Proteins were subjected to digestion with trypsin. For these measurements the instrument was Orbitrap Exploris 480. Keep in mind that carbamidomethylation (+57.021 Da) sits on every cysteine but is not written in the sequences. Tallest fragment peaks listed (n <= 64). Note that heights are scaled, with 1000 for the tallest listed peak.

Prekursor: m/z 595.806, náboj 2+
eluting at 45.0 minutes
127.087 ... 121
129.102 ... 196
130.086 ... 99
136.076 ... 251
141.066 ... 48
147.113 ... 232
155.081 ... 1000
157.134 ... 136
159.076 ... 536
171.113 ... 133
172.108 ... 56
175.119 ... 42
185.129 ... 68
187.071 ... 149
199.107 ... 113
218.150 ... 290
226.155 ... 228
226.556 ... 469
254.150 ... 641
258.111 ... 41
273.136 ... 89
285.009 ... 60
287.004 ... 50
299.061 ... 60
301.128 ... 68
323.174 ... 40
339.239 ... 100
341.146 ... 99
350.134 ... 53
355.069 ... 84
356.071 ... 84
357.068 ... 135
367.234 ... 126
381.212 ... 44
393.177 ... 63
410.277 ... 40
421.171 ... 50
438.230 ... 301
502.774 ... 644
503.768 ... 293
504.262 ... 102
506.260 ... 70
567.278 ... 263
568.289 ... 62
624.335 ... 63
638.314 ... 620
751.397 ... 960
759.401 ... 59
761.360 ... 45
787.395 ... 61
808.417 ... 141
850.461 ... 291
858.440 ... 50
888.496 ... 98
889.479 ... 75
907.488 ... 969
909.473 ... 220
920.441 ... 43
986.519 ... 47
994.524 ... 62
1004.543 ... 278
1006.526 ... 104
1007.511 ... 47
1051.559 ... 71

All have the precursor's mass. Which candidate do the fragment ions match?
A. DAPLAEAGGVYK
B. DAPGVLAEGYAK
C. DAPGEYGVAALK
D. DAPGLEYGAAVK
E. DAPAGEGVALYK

The peptide is DAPGVLAEGYAK (B). How many b and y ions match? 5 for A, 14 for B, 7 for C, 7 for D and 5 for E.

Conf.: secure, 99%
Peak identities: 155.081 int. PG, 907.488 y9, 751.397 y7, 502.774 y10(2+), 254.150 int. PGV, 638.314 y6, 159.076 a2, 438.230 y4, 850.461 y8, 218.150 y2, 1004.543 y10, 567.278 y5, 136.076 imm. Y, 147.113 y1, 129.102 y1-18, 187.071 b2, 157.134 int. LA-28, 367.234 int. PGVL, 127.087 int. PG-28, 130.086 y1-17, 341.146 b4, 889.479 y9-18, 185.129 int. LA, 624.335 b7, 350.134 int. EGY, 421.171 int. AEGY, 381.212 y3